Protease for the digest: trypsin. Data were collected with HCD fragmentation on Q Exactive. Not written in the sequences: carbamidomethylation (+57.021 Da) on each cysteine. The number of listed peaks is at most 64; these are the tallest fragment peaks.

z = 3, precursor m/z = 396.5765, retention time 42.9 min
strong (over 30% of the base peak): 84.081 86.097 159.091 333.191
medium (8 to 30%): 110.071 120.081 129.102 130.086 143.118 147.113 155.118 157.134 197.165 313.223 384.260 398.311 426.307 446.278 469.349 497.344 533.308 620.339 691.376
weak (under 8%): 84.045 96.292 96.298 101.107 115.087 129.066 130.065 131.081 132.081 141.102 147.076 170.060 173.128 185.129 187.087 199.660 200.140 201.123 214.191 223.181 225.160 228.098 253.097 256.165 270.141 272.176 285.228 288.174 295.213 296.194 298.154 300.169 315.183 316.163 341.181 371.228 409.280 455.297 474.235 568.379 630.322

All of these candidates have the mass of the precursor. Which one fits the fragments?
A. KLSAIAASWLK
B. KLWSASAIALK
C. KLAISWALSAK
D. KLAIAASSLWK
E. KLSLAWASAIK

D (KLAIAASSLWK). The b and y ions that match come to 3 for A, 1 for B, 3 for C, 10 for D and 1 for E.

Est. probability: 99%
Marked peaks:
m/z 84.081: Imm-K-NH3
m/z 86.097: Imm-L/I
m/z 101.107: a1
m/z 129.102: y1-H2O
m/z 130.086: y1-NH3
m/z 147.113: y1
m/z 157.134: int LA-CO
m/z 159.091: Imm-W
m/z 173.128: int SL-CO
m/z 185.129: int LA
m/z 201.123: int SL
m/z 214.191: a2
m/z 225.160: b2-NH3
m/z 256.165: int AIA
m/z 272.176: int LW-CO
m/z 285.228: a3
m/z 295.213: b3-H2O
m/z 296.194: b3-NH3
m/z 300.169: int LW
m/z 313.223: b3
m/z 315.183: y2-H2O
m/z 316.163: y2-NH3
m/z 333.191: y2
m/z 398.311: a4
m/z 409.280: b4-NH3
m/z 426.307: b4
m/z 446.278: y3
m/z 469.349: a5
m/z 474.235: int SSLW
m/z 497.344: b5
m/z 533.308: y4
m/z 568.379: b6
m/z 620.339: y5
m/z 691.376: y6